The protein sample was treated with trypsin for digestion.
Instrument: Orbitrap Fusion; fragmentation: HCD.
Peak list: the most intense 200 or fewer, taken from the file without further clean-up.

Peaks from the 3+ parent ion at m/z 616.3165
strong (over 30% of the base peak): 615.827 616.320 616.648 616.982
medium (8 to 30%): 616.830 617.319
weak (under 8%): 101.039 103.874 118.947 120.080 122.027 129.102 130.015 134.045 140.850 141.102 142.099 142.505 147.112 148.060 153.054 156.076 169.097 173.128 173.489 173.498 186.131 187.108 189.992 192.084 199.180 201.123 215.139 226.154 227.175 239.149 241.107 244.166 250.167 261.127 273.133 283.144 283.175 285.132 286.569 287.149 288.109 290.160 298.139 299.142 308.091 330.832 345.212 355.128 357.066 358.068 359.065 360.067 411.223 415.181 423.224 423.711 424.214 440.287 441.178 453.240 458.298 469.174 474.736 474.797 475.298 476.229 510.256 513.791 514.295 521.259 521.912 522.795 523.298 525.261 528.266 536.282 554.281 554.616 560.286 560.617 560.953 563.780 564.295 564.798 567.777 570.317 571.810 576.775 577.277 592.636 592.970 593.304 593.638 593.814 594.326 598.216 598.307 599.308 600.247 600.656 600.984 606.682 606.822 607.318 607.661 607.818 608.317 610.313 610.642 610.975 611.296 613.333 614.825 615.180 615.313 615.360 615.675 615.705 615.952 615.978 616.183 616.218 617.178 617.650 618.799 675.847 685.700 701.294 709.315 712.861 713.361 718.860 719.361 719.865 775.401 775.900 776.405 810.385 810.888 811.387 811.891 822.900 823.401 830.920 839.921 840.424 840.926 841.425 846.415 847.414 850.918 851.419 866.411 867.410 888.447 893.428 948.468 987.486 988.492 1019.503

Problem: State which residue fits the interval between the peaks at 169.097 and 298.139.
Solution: The match is glutamate (E): gap 129.042, residue mass 129.043.

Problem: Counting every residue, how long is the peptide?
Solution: Its length is 16 residues.

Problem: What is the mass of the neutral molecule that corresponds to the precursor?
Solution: Neutral mass: 1845.928 Da; formula: (m/z − 1.00728) × 3.

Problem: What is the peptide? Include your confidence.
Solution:
1) APEISIRENKGNDFEK (0.99)

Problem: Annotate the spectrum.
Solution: y1 147.112 | y3 423.224 | y6 709.315 | y8++ 476.229 | y10++ 618.799 | y12++ 718.860 | y13++ 775.401 | y14++ 839.921 | y14+++ 560.286 | y15++ 888.447 | y15+++ 592.636 | b2 169.097 | b3 298.139 | b4 411.223 | b13++ 712.861 | b15++ 850.918 | y1-H2O 129.102 | y14-H2O++ 830.920 | a2 141.102 | parent-H2O+++ 610.313 | parent-NH3+++ 610.642 | immonium F 120.080 | b3 13C 299.142 | y14+++ 13C 560.617 | y14+++ 13C2 560.953 | y15+++ 13C 592.970 | y15+++ 13C2 593.304 | y15+++ 13C3 593.638 | parent-NH3+++ 13C 610.975 | b13++ 13C 713.361 | y12++ 13C 719.361 | y12++ 13C2 719.865 | y13++ 13C 775.900 | y13++ 13C2 776.405 | y14++ 13C 840.424 | y14++ 13C2 840.926 | y14++ 13C3 841.425 | b15++ 13C 851.419